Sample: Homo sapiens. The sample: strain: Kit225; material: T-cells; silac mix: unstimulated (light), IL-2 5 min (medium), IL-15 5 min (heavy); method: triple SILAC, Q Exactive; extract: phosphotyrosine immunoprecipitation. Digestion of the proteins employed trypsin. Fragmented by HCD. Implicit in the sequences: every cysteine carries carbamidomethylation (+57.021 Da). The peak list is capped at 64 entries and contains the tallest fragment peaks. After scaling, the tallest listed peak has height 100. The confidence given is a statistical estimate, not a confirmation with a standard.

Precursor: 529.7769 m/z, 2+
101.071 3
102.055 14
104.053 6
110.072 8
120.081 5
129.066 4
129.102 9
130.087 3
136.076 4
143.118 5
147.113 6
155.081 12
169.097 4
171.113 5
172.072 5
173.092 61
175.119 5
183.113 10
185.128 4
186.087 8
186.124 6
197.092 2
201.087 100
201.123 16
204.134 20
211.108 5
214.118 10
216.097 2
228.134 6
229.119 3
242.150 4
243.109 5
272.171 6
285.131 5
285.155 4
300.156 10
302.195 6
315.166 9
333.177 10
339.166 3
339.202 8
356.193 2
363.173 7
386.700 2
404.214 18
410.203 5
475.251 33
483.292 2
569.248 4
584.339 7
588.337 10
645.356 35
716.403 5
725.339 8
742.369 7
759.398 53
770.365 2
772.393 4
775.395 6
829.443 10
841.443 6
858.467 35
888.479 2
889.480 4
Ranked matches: {"AEVNGLAAQ(+0.98)GK": "99%"}
Theoretical neutral mass: 1057.5404 Da
Error: -1.1 ppm
Matched intensity: 74%
Protein: Fructose-bisphosphate aldolase C (ALDOC, P09972)
Precursor neutral mass: 1057.539 Da
Identified fragments: 201.087 = b2, 173.092 = a2, 759.398 = y8, 858.467 = y9, 645.356 = y7, 475.251 = y5, 204.134 = y2, 404.214 = y4, 201.123 = EV-CO internal, 102.055 = imm(E), 214.118 = VN internal, 300.156 = b3, 333.177 = y3, 588.337 = y6, 129.102 = y1-H2O, 315.166 = y3-H2O, 742.369 = y8-NH3, 147.113 = y1, 186.124 = y2-H2O, 841.443 = y9-NH3, 171.113 = GL internal, 211.108 = EV-H2O internal, 172.072 = NG internal, 143.118 = GL-CO internal, 185.128 = LA internal, 285.155 = NGL internal, 242.150 = GLA internal, 229.119 = EV internal, 130.087 = y1-NH3, 356.193 = NGLA internal